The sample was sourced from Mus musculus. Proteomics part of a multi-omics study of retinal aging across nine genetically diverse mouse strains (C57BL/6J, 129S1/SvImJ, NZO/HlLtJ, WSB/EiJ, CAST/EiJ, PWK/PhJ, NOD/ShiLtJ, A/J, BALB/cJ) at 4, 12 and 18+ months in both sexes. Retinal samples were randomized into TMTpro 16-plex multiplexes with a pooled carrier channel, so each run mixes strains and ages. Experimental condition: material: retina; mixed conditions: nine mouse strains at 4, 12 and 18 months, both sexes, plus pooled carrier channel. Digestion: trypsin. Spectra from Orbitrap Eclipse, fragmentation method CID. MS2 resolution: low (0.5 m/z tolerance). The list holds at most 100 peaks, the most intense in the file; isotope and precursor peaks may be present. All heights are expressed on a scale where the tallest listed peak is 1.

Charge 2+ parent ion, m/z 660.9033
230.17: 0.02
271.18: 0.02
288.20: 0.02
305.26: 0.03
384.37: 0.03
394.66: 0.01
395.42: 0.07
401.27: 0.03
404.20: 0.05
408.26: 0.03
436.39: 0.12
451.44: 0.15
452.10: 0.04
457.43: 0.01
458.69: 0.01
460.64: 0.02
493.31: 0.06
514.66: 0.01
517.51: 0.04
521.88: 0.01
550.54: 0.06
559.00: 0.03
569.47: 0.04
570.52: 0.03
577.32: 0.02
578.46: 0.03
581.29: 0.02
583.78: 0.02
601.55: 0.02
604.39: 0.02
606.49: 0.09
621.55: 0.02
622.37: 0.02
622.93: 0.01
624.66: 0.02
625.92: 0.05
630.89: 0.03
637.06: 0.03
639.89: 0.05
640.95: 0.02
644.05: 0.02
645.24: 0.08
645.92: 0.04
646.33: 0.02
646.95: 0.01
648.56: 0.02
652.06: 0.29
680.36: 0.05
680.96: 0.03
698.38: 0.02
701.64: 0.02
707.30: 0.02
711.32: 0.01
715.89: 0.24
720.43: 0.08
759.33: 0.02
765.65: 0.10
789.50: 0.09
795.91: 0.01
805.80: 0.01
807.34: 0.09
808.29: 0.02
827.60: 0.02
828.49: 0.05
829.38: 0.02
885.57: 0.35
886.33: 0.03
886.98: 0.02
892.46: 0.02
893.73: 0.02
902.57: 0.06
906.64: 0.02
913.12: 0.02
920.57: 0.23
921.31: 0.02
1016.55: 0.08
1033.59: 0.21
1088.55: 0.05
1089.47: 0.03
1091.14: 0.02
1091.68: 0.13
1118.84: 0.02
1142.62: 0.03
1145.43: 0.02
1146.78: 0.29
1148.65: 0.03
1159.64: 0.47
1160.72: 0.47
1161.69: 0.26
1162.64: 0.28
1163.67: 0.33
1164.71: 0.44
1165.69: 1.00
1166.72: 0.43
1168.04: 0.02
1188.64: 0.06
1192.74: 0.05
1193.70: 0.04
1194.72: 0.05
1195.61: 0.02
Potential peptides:
1. (+304.21)-MGINSILLR	confident
Chemical formula: C52[13C]7H106N14[15N]2O15S | Monoisotopic mass: 1319.7920 Da | Error: +0.0 ppm | Intensity explained: 27% | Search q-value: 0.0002 | Taxon: Mus musculus | Measured neutral mass: 1319.792 Da | Residues the ladder does not order: none
Assigned peaks: 271.18 [y2-NH3] | 384.37 [y3-NH3] | 401.27 [y3] | 408.26 [a1] | 436.39 [b1] | 493.31 [b2] | 578.46 [a3] | 606.49 [b3] | 652.06 [p-H2O^2] | 720.43 [b4] | 789.50 [b5-H2O] | 807.34 [b5] | 808.29 [b5 M+1] | 828.49 [y7] | 829.38 [y7 M+1] | 885.57 [y8] | 902.57 [b6-H2O] | 920.57 [b6] | 1016.55 [b7-NH3] | 1033.59 [b7] | 1146.78 [b8]